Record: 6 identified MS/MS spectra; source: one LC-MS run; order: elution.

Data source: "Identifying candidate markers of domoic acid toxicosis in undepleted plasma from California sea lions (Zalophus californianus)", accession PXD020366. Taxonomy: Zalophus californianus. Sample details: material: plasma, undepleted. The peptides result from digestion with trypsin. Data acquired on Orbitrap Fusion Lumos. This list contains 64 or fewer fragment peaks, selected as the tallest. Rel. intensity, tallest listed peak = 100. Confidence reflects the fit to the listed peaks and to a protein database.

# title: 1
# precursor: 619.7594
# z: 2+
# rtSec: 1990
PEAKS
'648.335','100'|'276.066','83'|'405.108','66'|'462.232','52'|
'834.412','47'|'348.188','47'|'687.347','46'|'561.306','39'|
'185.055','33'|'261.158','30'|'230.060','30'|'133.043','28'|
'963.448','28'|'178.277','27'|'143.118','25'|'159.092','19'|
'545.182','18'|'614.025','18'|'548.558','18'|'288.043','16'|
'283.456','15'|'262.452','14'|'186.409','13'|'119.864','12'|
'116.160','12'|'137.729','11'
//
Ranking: {"C(+57.02)DEWSVNSGGK": "almost certain, 99%"}
Cleavages seen: 7 of 10
Explained peaks:
ion	m/z
y7	648.335
b2	276.066
b3	405.108
y5	462.232
y8	834.412
y4	348.188
y6	561.306
y3	261.158
a1	133.043
y9	963.448
immonium W	159.092

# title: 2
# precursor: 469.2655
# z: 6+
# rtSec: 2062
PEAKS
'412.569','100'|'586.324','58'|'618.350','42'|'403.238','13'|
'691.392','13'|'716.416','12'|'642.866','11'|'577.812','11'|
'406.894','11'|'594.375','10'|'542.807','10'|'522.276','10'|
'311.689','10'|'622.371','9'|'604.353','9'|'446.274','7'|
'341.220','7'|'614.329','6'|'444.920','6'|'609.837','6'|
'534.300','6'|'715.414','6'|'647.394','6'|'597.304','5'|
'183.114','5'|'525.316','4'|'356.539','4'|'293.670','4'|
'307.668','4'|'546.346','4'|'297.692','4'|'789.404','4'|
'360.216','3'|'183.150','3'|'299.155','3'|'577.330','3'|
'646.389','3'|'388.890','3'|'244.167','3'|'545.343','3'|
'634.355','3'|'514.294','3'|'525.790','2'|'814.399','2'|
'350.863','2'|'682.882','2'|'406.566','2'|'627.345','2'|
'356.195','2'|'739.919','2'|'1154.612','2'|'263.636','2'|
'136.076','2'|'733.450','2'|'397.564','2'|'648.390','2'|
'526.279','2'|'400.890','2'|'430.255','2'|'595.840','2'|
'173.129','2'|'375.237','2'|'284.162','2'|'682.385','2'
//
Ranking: {"KREEAPSLRPAPPPISGGGYRPRPPK": "almost certain, 99%"}
Cleavages seen: 14 of 25
Explained peaks:
ion	m/z
b11+++	412.569
y11++	586.324
b11++	618.350
y13++	691.392
y12++	642.866
y11-NH3++	577.812
y5	594.375
y10++	542.807
internal PSLRPA	622.371
y3	341.220
b5	614.329
b12+++	444.920
b11-NH3++	609.837
b9++	534.300
b5-NH3	597.304
b9+++	356.539
b5++	307.668
y5++	297.692
b5-NH3++	299.155
b10+++	388.890
y2	244.167
y12-NH3++	634.355
y9++	514.294
b9-NH3++	525.790
y13-NH3++	682.882
b6++	356.195
y14++	739.919
y11-NH3	1154.612
b4-NH3++	263.636
immonium Y	136.076
y6-NH3	733.450
y13-H2O++	682.385

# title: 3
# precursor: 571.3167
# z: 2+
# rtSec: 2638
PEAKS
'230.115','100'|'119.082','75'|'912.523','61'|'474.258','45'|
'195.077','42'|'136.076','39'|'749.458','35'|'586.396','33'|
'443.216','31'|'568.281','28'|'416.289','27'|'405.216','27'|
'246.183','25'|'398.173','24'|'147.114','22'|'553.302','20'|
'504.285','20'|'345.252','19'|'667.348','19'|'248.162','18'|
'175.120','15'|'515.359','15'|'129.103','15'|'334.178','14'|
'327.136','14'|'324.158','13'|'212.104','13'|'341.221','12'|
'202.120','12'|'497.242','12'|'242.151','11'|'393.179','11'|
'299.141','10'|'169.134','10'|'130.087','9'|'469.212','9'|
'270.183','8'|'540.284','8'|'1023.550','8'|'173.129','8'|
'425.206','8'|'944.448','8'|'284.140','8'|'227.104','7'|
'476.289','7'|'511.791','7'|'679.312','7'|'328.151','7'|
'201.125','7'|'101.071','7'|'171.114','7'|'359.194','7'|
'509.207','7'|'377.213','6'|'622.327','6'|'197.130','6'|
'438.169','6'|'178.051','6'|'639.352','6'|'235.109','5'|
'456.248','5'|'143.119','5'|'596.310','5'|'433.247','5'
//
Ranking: {"TQYYAVAVVK": "almost certain, 99%"}
Cleavages seen: 8 of 9
Explained peaks:
ion	m/z
b2	230.115
y8	912.523
immonium Y	136.076
y7	749.458
y6	586.396
y4	416.289
internal YAVA	405.216
y2	246.183
internal YYA	398.173
y1	147.114
y3	345.252
y5	515.359
y1-H2O	129.103
internal YAV	334.178
b2-H2O	212.104
internal AVAV	341.221
a2	202.120
internal YYAV	497.242
internal AVA	242.151
b3	393.179
y1-NH3	130.087
internal VAV	270.183
y9-NH3	1023.550
immonium Q	101.071

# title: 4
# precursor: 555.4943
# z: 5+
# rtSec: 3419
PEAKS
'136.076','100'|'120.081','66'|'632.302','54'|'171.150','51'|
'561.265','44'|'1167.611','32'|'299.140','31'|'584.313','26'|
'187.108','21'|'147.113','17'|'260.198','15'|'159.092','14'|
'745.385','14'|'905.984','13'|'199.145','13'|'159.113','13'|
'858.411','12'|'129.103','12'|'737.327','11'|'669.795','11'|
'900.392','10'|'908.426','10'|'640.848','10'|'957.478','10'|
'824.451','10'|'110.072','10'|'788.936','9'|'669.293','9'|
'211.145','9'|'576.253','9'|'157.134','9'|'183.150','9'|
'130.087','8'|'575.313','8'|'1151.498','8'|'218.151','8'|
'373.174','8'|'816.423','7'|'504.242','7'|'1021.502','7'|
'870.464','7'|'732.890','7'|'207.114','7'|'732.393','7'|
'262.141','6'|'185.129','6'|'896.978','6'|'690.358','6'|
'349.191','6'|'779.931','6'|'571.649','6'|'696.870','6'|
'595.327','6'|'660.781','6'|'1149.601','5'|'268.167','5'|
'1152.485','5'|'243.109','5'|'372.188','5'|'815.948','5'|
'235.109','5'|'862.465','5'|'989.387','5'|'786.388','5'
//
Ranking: {"EGAHGKHVYTKALLAYAFALAGNQDK": "highly likely, 90%"}
Cleavages seen: 10 of 25
Explained peaks:
ion	m/z
immonium Y	136.076
immonium F	120.081
y6	632.302
y5	561.265
y1	147.113
y7	745.385
b17++	905.984
y1-H2O	129.103
immonium H	110.072
b15++	788.936
internal AL-CO	157.134
y1-NH3	130.087
y3-NH3	373.174
y4	504.242
b16++	870.464
internal AY-CO	207.114
y2	262.141
internal AL	185.129
b17-H2O++	896.978
b15-H2O++	779.931
b13++	696.870
internal NQ	243.109
y3-H2O	372.188
internal AY	235.109
Likely also present: YYWGGHYSWDMAK (3+, m/z 555.24): y2 218.151, y3 349.191, y6 737.327, y7 900.392, y10 1151.498

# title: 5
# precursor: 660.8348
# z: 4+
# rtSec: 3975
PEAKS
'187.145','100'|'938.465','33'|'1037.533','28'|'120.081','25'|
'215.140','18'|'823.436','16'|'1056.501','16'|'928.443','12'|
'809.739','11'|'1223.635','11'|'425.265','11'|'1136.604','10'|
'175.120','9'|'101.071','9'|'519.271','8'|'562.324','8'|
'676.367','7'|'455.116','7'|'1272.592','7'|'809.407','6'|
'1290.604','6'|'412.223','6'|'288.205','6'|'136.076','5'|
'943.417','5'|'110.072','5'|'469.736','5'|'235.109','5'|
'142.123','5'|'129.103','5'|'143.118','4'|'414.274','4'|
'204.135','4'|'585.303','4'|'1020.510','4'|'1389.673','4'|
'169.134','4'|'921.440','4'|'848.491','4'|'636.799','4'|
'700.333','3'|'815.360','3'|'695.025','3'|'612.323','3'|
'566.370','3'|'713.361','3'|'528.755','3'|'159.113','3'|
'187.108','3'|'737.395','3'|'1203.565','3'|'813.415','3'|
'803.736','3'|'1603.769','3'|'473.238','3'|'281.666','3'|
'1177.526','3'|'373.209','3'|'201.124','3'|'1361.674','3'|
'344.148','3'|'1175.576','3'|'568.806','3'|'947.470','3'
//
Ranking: {"TILDDLRAEDQFSVVDFNHHIR": "almost certain, 99%"}
Cleavages seen: 12 of 21
Explained peaks:
ion	m/z
a2	187.145
y7	938.465
y8	1037.533
immonium F	120.081
b2	215.140
y6	823.436
y20+++ iso1	809.739
y10	1223.635
y3	425.265
y9	1136.604
y1	175.120
immonium Q	101.071
y8++	519.271
y4	562.324
y5	676.367
y20+++	809.407
y6++	412.223
y2	288.205
immonium H	110.072
y7++	469.736
internal FS	235.109
y8-NH3	1020.510
y7-NH3	921.440
y17+++	695.025
y10++	612.323
internal SV-CO	159.113
internal SV	187.108
y4++	281.666
internal LDD	344.148
y9++	568.806

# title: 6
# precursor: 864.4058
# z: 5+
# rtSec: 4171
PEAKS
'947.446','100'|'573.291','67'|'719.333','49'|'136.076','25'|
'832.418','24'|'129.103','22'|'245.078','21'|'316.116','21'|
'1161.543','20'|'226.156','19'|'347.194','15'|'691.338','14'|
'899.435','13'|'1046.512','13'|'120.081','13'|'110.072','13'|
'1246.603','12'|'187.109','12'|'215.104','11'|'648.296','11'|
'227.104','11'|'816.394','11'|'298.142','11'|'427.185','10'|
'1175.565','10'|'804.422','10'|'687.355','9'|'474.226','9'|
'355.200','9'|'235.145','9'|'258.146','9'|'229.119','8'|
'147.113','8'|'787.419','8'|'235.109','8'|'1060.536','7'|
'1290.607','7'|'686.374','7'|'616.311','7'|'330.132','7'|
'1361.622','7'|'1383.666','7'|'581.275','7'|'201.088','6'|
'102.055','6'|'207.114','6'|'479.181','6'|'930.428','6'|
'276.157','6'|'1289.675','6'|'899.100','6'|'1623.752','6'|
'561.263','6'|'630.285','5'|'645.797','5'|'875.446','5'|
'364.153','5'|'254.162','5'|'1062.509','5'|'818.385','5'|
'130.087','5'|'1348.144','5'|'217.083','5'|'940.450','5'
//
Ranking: {"RPC(+57.02)FSALDVDEAYVPKEFNAETFTFHADLC(+57.02)TLPEAEK": "almost certain, 98%"}
Cleavages seen: 23 of 36
Explained peaks:
ion	m/z
b8	947.446
y5	573.291
b6	719.333
immonium Y	136.076
b7	832.418
y1-H2O	129.103
internal DE	245.078
internal DEA	316.116
b10	1161.543
internal PK	226.156
y3	347.194
a6	691.338
y23+++ iso1	899.435
b9	1046.512
immonium F	120.081
immonium H	110.072
y11	1246.603
internal DV-CO	187.109
internal DV	215.104
b5	648.296
internal PE	227.104
y14++	816.394
internal PEA	298.142
internal PEAE	427.185
y10	1175.565
a7	804.422
b8++	474.226
internal PKE	355.200
y2-H2O	258.146
internal LD	229.119
y1	147.113
y7	787.419
internal FS	235.109
y9	1060.536
y22-H2O++	1290.607
y6	686.374
internal PKEFN	616.311
internal DVD	330.132
b12	1361.622
y12	1383.666
b10++	581.275
internal EA	201.088
immonium E	102.055
internal FS-CO	207.114
internal DEAY	479.181
b8-NH3	930.428
y2	276.157
y23+++	899.100
b14	1623.752
b4	561.263
b5-H2O	630.285
b11++	645.797
internal EAY	364.153
b2	254.162
y1-NH3	130.087
y23++	1348.144
internal DE-CO	217.083
y16++	940.450